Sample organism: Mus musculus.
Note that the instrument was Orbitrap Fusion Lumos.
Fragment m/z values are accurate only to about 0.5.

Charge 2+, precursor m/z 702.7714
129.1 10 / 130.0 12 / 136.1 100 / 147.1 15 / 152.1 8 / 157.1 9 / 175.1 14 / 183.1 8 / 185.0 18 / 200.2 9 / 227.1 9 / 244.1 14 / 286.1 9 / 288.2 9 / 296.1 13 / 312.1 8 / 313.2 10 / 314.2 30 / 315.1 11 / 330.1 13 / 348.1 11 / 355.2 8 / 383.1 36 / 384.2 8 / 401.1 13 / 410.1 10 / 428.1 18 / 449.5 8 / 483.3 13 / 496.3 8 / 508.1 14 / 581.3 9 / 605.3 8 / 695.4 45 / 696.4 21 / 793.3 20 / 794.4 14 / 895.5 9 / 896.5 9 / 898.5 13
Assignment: S[+79.9663]DESLPDGLS[+79.9663]PK
Est. probability: 0.95
Modifications: phosphorylation on S1 and phosphorylation on S10 | Precursor mass error: +1.7 ppm | Explained intensity: 37% | Organism: Mus musculus | Residues the ladder does not order: S1-L5, P6-D7, G8-S10
Fragment matches: 129.1 y1-H2O | 130.0 y1-NH3 | 147.1 y1 | 185.0 b2-H3PO4 | 227.1 y2-NH3 | 244.1 y2 | 313.2 y3-H3PO4 | 314.2 b3-H3PO4 | 401.1 b4-H3PO4 | 483.3 y5-H3PO4 | 581.3 y5 | 695.4 y7-H3PO4 | 793.3 y7 | 895.5 y9-H3PO4